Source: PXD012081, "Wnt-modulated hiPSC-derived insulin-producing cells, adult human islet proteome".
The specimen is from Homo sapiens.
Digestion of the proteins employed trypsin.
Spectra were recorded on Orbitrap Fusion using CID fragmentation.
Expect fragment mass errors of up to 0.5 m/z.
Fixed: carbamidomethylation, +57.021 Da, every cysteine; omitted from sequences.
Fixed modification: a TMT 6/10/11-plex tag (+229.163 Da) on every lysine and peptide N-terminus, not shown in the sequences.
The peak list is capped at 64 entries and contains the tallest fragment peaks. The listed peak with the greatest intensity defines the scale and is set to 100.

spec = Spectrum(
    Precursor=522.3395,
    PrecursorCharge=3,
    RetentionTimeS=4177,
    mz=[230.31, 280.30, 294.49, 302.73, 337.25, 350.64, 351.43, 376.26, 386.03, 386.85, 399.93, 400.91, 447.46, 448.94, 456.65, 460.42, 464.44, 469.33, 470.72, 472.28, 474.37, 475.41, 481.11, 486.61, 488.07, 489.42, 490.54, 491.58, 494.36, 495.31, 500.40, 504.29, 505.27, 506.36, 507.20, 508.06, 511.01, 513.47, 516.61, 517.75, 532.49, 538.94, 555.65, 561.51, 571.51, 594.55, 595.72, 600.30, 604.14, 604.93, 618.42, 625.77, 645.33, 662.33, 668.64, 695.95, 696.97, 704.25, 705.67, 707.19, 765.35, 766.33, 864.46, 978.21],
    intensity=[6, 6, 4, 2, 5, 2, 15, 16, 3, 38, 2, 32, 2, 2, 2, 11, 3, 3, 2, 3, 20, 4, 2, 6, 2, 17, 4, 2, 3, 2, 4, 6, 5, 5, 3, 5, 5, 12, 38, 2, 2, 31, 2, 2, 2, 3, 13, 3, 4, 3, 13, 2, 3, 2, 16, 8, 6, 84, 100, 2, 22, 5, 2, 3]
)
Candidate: KNVFELK
Estimated probability: 99%
PTMs: only the fixed ones
Calculated mass: 1563.9957 Da
Error: +0.6 ppm
Bond coverage: 5 of 6
Protein: Rho GTPase-activating protein 12 (ARHGAP12, Q8IWW6)
Assigned peaks: 351.43 b(2)++ | 376.26 y(1) | 400.91 b(3)++ | 474.37 b(4)++ | 489.42 y(2) | 490.54 y(2) M+1 | 516.61 p-H2O+++ | 538.94 b(5)++ | 595.72 b(6)++ | 600.30 y(3)-H2O | 618.42 y(3) | 765.35 y(4) | 766.33 y(4) M+1 | 864.46 y(5)